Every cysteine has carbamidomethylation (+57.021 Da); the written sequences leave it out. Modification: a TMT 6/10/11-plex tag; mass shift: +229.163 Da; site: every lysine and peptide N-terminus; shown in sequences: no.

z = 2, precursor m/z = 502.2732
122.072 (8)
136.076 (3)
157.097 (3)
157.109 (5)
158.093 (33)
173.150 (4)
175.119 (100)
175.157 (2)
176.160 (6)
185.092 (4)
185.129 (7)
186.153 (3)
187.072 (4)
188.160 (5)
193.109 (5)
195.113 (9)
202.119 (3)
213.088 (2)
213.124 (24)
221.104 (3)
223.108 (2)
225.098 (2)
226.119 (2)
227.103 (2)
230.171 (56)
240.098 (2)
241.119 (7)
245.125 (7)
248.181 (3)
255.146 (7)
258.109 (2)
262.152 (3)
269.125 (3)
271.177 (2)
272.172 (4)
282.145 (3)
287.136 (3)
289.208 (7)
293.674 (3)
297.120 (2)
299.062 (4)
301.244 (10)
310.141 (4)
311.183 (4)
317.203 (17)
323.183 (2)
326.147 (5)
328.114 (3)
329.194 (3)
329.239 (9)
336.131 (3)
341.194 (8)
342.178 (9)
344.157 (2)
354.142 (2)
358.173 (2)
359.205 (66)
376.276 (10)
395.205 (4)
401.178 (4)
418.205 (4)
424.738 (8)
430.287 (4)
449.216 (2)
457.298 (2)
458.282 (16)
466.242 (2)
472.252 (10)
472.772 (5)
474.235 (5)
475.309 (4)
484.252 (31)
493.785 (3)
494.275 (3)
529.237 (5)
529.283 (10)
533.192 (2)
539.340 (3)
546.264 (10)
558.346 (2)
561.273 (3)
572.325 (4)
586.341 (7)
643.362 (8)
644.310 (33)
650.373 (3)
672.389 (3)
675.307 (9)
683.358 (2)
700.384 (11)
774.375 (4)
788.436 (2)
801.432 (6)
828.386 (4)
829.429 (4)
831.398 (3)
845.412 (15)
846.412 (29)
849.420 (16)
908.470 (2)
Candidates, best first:
1. VEQGGER - secure
Chemical formula: C38[13C]4H71N12[15N]O15 | Theoretical neutral mass: 1002.5297 Da | Matched intensity: 38% | Bonds covered: 6 of 6 | From protein: Electrogenic sodium bicarbonate cotransporter 1 (Slc4a4, O88343) | Location: 138-144 | Observed mass: 1002.532 Da | Order not fixed by the main ion series: none
Peaks accounted for: y1-H2O 157.109; y1-NH3 158.093; y1 175.119; whole tag 230.171; y2-NH3 287.136; a1 301.244; b1 329.239; y3-NH3 344.157; y4-NH3 401.178; y4 418.205; a2 430.287; b2 458.282; y5-NH3 529.237; y5 546.264; a3 558.346; b3 586.341; b4 643.362; a5 672.389; y6 675.307; b5-NH3 683.358; b5 700.384; a6 801.432; b6 829.429
Likely also present: SPDDPSR (2+), giving y2 262.152; y3 359.205; y4 474.235; b3 529.283; b4 644.310

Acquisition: Taxon: Mus musculus. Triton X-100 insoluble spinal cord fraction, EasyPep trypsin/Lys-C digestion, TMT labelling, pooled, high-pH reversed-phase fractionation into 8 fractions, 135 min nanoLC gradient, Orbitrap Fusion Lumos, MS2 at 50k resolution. The sample: material: spinal cord, Triton X-100 insoluble fraction; extract: 0.5% Triton X-100 insoluble fraction. The digestion used trypsin. Run on Orbitrap Fusion Lumos.